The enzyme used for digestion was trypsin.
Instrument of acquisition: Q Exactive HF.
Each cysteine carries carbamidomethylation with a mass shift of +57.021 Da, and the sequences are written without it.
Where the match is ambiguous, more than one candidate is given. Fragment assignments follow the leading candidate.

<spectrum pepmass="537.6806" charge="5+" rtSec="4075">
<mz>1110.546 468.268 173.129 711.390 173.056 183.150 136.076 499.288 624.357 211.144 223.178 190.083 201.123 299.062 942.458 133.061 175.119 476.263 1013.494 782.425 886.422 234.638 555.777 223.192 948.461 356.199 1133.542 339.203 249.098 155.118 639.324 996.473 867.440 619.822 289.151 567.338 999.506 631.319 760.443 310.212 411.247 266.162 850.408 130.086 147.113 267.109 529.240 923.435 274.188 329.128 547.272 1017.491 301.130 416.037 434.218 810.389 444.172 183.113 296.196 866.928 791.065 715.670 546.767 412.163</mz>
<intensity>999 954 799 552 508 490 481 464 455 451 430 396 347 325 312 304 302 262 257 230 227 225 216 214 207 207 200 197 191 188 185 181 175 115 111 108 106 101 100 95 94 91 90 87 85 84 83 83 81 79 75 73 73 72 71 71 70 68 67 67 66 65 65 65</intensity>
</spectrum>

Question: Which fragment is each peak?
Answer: y1 +R = 175.119; y2 +V = 274.188; y3 +H = 411.247; y4 +G = 468.268; y4^2 = 234.638; y5 +V = 567.338; y6 +G = 624.357; y7 +S = 711.390; y7^2 = 356.199; y8 +A = 782.425; y9 +C = 942.458; y10 +A = 1013.494; y11 +P = 1110.546; y11^2 = 555.777; y12^2 +K = 619.822; y15^2 +DEH = 810.389; y16^2 +L = 866.928; y17^2 +Y = 948.461; y21^3 = 791.065; b2 +LS = 201.123; y10-17 = 996.473; y11-18^2 = 546.767; b2-18 = 183.113; b3-18 = 296.196; a2 = 173.129; int. LP-28 = 183.150; int. LP = 211.144; int. EH-18 = 249.098; int. HK = 266.162; int. EH = 267.109; int. HY = 301.130; int. PAC = 329.128; int. PIQ = 339.203; int. PIQH = 476.263; int. HYLD = 529.240; int. PIQHY = 639.324; immonium Y = 136.076; y11-18^2+i = 547.272

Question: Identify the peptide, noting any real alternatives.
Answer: LSLPIQHYLDEHKPACASGVGHVR (confident, 99%)

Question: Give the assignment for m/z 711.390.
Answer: The peak at m/z 711.390 is the ion y7, which here means the last 7 residues (SGVGHVR), charge 1+.

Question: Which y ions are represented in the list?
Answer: y1, y2, y3, y4, y5, y6, y7, y8, y9, y10, y11, y12, y15, y16, y17 and y21.

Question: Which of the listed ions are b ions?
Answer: b2.

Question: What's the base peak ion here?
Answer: m/z 1110.546, ion y11, the last 11 residues (PACASGVGHVR), charge 1+.